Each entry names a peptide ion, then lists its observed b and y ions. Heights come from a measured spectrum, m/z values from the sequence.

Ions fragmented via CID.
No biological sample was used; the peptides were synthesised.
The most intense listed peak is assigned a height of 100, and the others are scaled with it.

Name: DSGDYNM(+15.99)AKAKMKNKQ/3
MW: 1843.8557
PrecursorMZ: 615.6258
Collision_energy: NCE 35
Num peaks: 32
203.07 5 b_2+
260.09 2 b_3+
275.17 2 y_2+
324.68 2 y_5++
375.11 8 b_4+
388.73 2 y_6++
389.21 3 y_3+
424.24 3 y_7++
488.29 2 y_8++
499.70 2 b_9++
517.31 4 y_4+
523.81 6 y_9++
535.22 2 b_10++
538.18 4 b_5+
599.26 3 b_11++
648.35 9 y_5+
652.22 1 b_6+
654.35 23 y_11++
664.78 2 b_12++
728.83 6 b_13++
735.88 64 y_12++
776.44 3 y_6+
785.85 5 b_14++
793.39 23 y_13++
799.26 3 b_7+
821.91 100 y_14++
847.48 2 y_7+
849.90 51 b_15++
865.42 2 y_15++
870.29 3 b_8+
998.39 2 b_9+
1069.43 1 b_10+

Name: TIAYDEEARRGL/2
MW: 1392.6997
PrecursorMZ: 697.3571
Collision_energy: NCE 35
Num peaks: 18
215.14 4 b_2+
286.18 12 b_3+
345.22 8 y_3+
351.21 8 y_6++
415.73 100 y_7++
473.24 6 y_8++
501.33 2 y_4+
554.77 19 y_9++
564.27 6 b_5+
572.36 19 y_5+
590.29 21 y_10++
603.30 23 b_10++
631.81 12 b_11++
646.83 8 y_11++
830.45 13 y_7+
945.47 4 y_8+
1049.49 10 b_9+
1179.58 2 y_10+

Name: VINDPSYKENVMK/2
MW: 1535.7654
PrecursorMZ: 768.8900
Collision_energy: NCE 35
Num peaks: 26
278.15 6 y_2+
327.20 4 b_3+
377.22 2 y_3+
442.23 19 b_4+
491.26 8 y_4+
539.28 8 b_5+
548.28 63 y_9++
580.78 3 b_10++
605.79 6 y_10++
620.31 8 y_5+
626.31 2 b_6+
630.32 3 b_11++
662.81 56 y_11++
719.36 17 y_12++
748.40 9 y_6+
789.38 6 b_7+
911.47 5 y_7+
917.47 1 b_8+
998.50 7 y_8+
1046.52 7 b_9+
1095.55 100 y_9+
1160.56 5 b_10+
1210.58 11 y_10+
1259.63 13 b_11+
1324.62 17 y_11+
1390.67 9 b_12+

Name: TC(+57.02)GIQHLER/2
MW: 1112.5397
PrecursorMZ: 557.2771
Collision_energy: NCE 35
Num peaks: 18
175.12 13 y_1+
262.09 20 b_2+
304.16 17 y_2+
319.11 21 b_3+
341.69 2 y_5++
398.23 3 y_6++
417.25 20 y_3+
426.74 31 y_7++
432.19 14 b_4+
470.22 1 b_8++
506.75 40 y_8++
554.30 5 y_4+
682.36 69 y_5+
697.31 12 b_6+
795.45 14 y_6+
810.39 15 b_7+
852.47 100 y_7+
939.44 19 b_8+

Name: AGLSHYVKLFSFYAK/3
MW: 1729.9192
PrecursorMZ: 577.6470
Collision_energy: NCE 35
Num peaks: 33
218.15 2 y_2+
233.62 6 b_5++
242.15 4 b_3+
329.18 3 b_4+
364.69 4 b_7++
381.21 6 y_3+
428.74 14 b_8++
438.24 12 y_7++
466.24 6 b_5+
485.28 35 b_9++
502.28 23 y_8++
528.28 11 y_4+
551.82 8 y_9++
558.81 30 b_10++
602.33 3 b_11++
615.31 45 y_5+
629.30 8 b_6+
633.35 24 y_10++
675.86 3 b_12++
701.88 40 y_11++
728.37 47 b_7+
745.40 100 y_12++
757.40 4 b_13++
762.38 59 y_6+
792.91 15 b_14++
801.94 42 y_13++
830.45 24 y_14++
856.47 20 b_8+
875.47 35 y_7+
969.55 2 b_9+
1003.56 4 y_8+
1102.63 2 y_9+
1116.62 2 b_10+

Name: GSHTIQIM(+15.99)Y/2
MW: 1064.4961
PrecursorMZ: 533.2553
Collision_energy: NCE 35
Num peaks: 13
182.08 11 y_1+
329.12 37 y_2+
369.20 3 b_7++
383.17 2 b_4+
442.20 100 y_3+
496.25 9 b_5+
504.74 3 y_8++
570.26 9 y_4+
624.31 24 b_6+
683.34 2 y_5+
737.39 47 b_7+
784.39 1 y_6+
884.43 29 b_8+